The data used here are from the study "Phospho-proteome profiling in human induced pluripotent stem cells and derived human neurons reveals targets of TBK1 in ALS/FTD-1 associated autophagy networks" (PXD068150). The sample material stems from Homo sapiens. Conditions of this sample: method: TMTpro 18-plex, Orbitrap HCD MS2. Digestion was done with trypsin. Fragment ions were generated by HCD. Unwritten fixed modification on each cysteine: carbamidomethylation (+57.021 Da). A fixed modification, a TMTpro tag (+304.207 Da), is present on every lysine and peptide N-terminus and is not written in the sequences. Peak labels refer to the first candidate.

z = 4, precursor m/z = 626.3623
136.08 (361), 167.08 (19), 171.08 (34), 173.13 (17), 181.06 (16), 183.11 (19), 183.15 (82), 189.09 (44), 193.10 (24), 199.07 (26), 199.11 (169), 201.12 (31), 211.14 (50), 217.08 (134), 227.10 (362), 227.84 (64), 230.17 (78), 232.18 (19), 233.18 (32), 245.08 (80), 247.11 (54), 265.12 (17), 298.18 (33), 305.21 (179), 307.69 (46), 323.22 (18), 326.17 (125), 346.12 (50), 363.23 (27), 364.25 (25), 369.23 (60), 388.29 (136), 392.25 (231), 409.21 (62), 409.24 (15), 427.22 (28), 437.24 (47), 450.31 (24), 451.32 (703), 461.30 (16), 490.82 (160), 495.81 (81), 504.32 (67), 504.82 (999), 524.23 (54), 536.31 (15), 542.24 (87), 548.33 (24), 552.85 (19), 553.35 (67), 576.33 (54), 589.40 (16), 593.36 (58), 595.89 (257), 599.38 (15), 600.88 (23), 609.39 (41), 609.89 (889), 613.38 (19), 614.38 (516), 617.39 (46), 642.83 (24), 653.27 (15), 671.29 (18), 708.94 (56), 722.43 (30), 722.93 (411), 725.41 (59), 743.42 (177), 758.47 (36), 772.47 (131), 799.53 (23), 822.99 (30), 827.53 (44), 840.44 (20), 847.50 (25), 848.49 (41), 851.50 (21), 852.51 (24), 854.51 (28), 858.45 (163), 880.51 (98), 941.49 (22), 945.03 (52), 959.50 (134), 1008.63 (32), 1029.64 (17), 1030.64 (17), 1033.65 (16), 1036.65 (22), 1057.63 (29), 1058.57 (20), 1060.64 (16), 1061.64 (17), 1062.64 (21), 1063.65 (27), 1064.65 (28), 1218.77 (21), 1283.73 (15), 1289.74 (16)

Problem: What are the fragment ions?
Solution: 451.32 = y1, 614.38 = y2, 307.69 = y2^2, 743.42 = y3, 858.45 = y4, 959.50 = y5, 1058.57 = y6, 642.83 = y8^2, 392.25 = b1, 576.33 = b3, 1008.63 = b4, 504.82 = b4^2, 553.35 = b5^2, 1218.77 = b6, 609.89 = b6^2, 722.93 = b8^2, 772.47 = b9^2, 822.99 = b10^2, 880.51 = b11^2, 945.03 = b12^2, 725.41 = y3-18, 840.44 = y4-18, 941.49 = y5-18, 495.81 = b4-18^2, 600.88 = b6-18^2, 364.25 = a1, 461.30 = a2, 548.33 = a3, 173.13 = int(VT-28), 183.11 = int(VT-18), 183.15 = int(PL-28), 189.09 = int(TD-28), 199.07 = int(TD-18), 199.11 = int(PE-28), 201.12 = int(VT), 211.14 = int(PL), 217.08 = int(TD), 227.10 = int(PE), 245.08 = int(DE), 326.17 = int(PEV), 346.12 = int(TDE), 427.22 = int(PEVT), 437.24 = int(PLPE), 536.31 = int(PLPEV), 542.24 = int(PEVTD), 599.38 = int(PSK-18), 617.39 = int(PSK), 671.29 = int(PEVTDE), 827.53 = int(PSKPL), 136.08 = Imm-Y, 305.21 = intact tag

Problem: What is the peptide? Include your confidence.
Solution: SPSKPLPEVTDEYK
Reliability: 0.99
Other possibilities: none found

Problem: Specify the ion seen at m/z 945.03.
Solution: m/z 945.03 is identified as b12^2, representing the first 12 residues (SPSKPLPEVTDE), charge 2+.

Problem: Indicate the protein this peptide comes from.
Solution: Lupus La protein (SSB, P05455), residues 92 to 105.